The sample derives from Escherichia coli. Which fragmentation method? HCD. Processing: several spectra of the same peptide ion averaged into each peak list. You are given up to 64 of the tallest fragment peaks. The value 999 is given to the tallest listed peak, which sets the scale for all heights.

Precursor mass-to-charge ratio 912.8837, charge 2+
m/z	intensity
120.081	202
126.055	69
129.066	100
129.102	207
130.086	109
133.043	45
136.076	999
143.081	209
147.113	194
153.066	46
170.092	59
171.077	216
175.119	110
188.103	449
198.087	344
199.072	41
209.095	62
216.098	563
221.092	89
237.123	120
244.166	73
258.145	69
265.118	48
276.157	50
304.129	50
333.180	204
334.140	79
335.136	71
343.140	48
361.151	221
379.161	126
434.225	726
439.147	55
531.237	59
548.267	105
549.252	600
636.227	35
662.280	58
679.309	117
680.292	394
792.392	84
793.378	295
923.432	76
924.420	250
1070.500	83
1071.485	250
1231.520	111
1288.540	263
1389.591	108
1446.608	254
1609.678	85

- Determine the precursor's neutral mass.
  1823.753 Da, calculated as (m/z − 1.00728) × 2.

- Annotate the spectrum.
  147.11: y1
276.16: y2
333.18: y3
434.23: y4
549.25: y5
680.29: y6
793.38: y7
924.42: y8
1071.49: y9
1231.52: y10
1288.54: y11
1389.59: y12
1446.61: y13
1609.68: y14
216.10: b2
379.16: b3
129.10: y1-H2O
130.09: y1-NH3
258.15: y2-H2O
531.24: y5-H2O
662.28: y6-H2O
198.09: b2-H2O
199.07: b2-NH3
361.15: b3-H2O
188.10: a2
221.09: internal YG
237.12: internal TY-CO
265.12: internal TY
439.15: internal C(+57.02)FM
120.08: Imm-F
133.04: Imm-C(cam)
136.08: Imm-Y

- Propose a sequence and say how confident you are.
  NTYGTGC(+57.02)FMLMN(+0.98)TGEK
How sure: 99%

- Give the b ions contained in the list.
  b2 and b3.